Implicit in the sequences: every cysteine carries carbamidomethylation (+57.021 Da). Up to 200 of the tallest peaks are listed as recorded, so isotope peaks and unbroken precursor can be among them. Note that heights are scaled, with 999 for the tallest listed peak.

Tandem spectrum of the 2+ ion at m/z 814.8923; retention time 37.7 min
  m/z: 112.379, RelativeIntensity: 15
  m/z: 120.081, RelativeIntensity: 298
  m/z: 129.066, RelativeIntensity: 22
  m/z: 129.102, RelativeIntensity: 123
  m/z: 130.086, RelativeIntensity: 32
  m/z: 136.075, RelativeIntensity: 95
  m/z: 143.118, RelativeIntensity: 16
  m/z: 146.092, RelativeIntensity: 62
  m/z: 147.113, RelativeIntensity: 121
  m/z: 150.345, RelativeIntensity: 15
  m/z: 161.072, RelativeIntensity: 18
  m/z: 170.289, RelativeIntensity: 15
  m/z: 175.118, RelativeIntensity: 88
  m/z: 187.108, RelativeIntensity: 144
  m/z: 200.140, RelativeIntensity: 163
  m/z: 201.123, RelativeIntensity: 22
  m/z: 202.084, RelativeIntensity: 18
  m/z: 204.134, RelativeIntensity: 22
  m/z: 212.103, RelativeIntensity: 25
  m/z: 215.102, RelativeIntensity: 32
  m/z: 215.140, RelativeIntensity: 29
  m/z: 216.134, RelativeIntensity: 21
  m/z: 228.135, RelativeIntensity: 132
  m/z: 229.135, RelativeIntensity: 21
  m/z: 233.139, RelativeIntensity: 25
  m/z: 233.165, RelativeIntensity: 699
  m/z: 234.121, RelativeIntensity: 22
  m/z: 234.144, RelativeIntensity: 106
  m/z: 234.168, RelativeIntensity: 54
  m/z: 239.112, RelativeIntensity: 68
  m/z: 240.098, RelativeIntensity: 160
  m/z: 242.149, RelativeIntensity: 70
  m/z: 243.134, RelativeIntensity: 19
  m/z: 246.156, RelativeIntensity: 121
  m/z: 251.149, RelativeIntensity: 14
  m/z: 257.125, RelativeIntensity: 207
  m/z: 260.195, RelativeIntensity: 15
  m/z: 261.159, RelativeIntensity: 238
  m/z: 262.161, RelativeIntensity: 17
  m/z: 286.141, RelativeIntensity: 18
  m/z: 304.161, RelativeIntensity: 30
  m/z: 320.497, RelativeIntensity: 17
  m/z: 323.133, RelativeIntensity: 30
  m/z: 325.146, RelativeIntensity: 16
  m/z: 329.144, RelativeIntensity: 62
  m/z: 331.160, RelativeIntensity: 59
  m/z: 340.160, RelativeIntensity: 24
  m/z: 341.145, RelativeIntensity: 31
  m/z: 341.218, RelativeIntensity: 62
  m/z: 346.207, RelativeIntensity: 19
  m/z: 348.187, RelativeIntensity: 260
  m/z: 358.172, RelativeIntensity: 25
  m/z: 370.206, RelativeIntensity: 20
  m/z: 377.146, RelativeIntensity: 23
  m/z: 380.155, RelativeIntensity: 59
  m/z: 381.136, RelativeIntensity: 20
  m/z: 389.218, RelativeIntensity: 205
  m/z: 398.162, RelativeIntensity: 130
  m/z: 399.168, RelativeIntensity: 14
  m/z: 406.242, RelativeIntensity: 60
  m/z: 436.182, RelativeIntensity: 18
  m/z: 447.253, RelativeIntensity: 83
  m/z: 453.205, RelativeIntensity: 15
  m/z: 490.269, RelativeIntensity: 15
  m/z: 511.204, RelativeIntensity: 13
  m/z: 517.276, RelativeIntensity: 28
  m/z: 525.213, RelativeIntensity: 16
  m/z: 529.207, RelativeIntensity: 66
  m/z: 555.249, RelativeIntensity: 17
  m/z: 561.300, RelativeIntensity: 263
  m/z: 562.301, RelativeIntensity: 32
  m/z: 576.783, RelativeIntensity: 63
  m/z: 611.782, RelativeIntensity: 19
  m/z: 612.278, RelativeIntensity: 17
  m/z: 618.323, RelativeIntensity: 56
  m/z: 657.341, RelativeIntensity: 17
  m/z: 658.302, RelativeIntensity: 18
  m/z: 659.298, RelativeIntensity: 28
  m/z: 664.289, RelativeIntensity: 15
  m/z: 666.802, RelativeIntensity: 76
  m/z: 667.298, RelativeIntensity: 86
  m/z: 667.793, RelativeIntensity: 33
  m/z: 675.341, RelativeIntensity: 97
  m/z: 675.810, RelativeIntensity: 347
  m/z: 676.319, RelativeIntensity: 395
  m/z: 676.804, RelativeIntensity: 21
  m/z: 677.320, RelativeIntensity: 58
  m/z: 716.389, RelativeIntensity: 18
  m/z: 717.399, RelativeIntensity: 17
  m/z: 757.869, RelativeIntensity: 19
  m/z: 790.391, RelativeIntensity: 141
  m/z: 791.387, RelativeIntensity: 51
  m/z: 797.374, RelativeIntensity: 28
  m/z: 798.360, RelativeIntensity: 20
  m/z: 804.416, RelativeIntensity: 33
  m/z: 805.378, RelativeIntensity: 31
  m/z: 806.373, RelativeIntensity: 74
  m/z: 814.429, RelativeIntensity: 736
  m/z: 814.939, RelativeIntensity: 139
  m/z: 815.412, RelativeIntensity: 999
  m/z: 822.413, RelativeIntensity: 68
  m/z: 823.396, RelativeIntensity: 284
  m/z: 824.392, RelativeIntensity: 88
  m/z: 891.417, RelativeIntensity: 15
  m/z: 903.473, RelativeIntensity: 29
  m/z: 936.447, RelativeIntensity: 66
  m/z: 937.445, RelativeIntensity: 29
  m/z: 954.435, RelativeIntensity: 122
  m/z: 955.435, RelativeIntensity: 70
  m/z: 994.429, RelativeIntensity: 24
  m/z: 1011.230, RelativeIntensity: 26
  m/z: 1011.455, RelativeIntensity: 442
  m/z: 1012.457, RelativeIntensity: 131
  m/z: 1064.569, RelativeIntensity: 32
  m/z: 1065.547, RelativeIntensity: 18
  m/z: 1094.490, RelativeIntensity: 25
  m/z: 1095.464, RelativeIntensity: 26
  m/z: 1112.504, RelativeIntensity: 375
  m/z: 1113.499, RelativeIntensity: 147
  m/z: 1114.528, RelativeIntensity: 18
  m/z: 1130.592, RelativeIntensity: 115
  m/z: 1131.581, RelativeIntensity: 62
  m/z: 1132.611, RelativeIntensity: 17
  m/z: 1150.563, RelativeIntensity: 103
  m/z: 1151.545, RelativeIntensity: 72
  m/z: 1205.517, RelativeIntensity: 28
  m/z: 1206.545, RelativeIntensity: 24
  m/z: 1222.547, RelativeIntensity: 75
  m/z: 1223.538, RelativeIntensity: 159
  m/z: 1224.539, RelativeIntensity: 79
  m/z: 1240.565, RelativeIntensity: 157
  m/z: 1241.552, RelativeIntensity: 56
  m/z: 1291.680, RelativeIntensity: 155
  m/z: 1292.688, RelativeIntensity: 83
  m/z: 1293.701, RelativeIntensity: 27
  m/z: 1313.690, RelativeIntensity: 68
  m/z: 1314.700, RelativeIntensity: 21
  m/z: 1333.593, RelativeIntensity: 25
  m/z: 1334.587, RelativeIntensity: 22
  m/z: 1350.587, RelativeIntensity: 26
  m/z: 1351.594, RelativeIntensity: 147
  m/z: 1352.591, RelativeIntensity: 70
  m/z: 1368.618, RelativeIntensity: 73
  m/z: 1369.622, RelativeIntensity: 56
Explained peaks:
- 147.11: y1+
- 234.14: y2+
- 348.19: y3+
- 447.25: y4+
- 561.30: y5+
- 676.32: y6+
- 823.40: y7+
- 954.44: y8+
- 1011.46: y9+
- 1112.50: y10+
- 1240.57: y11+
- 1368.62: y12+
- 261.16: b2+
- 389.22: b3+
- 517.28: b4+
- 618.32: b5+
- 675.34: b6+
- 129.10: y1-H2O+
- 130.09: y1-NH3+
- 216.13: y2-H2O+
- 331.16: y3-NH3+
- 659.30: y6-NH3+
- 805.38: y7-H2O+
- 994.43: y9-NH3+
- 1094.49: y10-H2O+
- 1095.46: y10-NH3+
- 1222.55: y11-H2O+
- 1223.54: y11-NH3+
- 611.78: y11-H2O++
- 1351.59: y12-NH3+
- 675.81: y12-H2O++
- 657.34: b6-H2O+
- 233.17: a2+
- 202.08: internal-NS
- 242.15: internal-IQ
- 257.13: internal-QQ
- 329.14: internal-DNV
- 340.16: internal-QQT-H2O
- 358.17: internal-QQT
- 370.21: internal-IQQ
- 377.15: internal-FDN
- 120.08: immonium F
- 234.17: a2+ M+1
- 262.16: b2+ M+1
- 562.30: y5+ M+1
- 612.28: y11-H2O++ M+1
- 677.32: y6+ M+1
- 824.39: y7+ M+1
- 955.44: y8+ M+1
- 1012.46: y9+ M+1
- 1113.50: y10+ M+1
- 1224.54: y11-NH3+ M+1
- 1352.59: y12-NH3+ M+1
- 1369.62: y12+ M+1
Rank 1: FIQQTGMFDNVNSK
Confidence in the match: 0.99
Other possibilities: nothing close
Theoretical neutral mass: 1627.7664 Da; Mass error: +2.2 ppm; Matched intensity: 53%; Cleavages seen: 12 of 13; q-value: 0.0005; Organism: Psylliodes chrysocephalus; Termini: one end was not made by the enzyme; Residues whose order the peaks leave open: F1-I2

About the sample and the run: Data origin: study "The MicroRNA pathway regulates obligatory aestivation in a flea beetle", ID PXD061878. The material is from Psylliodes chrysocephalus. Sample details: material: whole body, adult females (pool of 4). The digesting enzyme was trypsin. Tandem mass spectra were obtained on Q Exactive by means of HCD fragmentation.